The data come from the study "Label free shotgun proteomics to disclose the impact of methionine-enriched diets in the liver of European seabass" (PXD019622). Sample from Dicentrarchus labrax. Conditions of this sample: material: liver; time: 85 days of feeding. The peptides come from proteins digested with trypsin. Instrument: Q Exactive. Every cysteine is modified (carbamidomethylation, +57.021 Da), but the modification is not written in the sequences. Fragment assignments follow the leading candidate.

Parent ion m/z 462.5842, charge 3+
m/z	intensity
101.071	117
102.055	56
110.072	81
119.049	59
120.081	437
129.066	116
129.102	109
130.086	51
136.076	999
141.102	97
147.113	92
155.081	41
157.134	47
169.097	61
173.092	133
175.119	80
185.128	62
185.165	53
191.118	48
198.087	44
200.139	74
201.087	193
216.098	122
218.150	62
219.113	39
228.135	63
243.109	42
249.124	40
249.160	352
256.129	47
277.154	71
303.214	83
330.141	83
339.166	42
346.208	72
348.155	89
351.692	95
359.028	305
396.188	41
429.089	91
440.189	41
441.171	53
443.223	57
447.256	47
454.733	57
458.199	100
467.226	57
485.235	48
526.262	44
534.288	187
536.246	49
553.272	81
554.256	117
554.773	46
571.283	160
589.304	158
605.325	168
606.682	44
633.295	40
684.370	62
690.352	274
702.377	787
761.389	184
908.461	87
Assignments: 147.113 y1 +K | 218.150 y2 +A | 346.208 y4 +GA | 447.256 y5 +T | 534.288 y6 +S | 605.325 y7 +A | 702.377 y8 +P | 351.692 y8++ | 129.066 b2 +GA | 216.098 b3 +S | 458.199 b5 +QN | 571.283 b6 +I | 684.370 b7 +I | 129.102 y1-H2O | 130.086 y1-NH3 | 200.139 y2-H2O | 198.087 b3-H2O | 440.189 b5-H2O | 441.171 b5-NH3 | 553.272 b6-H2O | 554.256 b6-NH3 | 101.071 a2 | 256.129 int(PAS) | 330.141 int(SQN) | 443.223 int(SQNI) | 485.235 int(PASTGA)
Best hit: GASQNIIPASTGAAK
Probability: 99%
Modifications: none
Elemental formula: C58H100N18O21
Precursor error: -0.2 ppm
Bonds covered: 11 of 14
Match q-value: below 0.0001
Observed mass: 1384.731 Da
Probably co-isolated: YLAEFATGNDRK, charge 3, m/z 462.23; its peaks: 277.154 b2 | 303.214 y2 | 589.304 y5 | 690.352 y6 | 761.389 y7 | 908.461 y8